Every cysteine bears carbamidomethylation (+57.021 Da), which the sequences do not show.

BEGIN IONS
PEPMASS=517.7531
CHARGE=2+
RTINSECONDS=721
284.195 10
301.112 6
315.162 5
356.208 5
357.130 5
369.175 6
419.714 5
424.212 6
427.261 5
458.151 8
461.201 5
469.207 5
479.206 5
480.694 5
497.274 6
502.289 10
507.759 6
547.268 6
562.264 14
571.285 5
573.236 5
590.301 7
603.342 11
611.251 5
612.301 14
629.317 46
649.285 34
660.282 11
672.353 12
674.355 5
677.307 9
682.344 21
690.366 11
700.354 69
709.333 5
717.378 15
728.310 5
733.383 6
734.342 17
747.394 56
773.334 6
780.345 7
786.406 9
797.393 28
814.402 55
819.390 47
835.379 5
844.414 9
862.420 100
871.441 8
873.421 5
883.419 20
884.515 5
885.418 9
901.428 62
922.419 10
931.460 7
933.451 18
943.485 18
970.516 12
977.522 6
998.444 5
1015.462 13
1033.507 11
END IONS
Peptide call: TADGSTVLDR (0.99)
Molecular formula: C41H71N13O18 | Precursor error: -11.9 ppm | Backbone bonds with an ion: 6 of 9 | Source protein: COP9 signalosome complex subunit 4 (PDIGIT_LOCUS2306, A0A9W4XLB5) | Taxon: Periconia digitata | Neutral mass: 1033.492 Da
Annotated peaks: {"y4": 502.289, "y5": 603.342, "y6-H2O": 672.353, "y6": 690.366, "y7": 747.394, "y8-H2O": 844.414, "y8": 862.420, "y9": 933.451}

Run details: The sample material stems from Periconia digitata. Recorded for this sample: strain: Y3 (CNCM I-4278); material: mycelium. The proteins had been digested by trypsin. The peptides were measured on timsTOF Pro.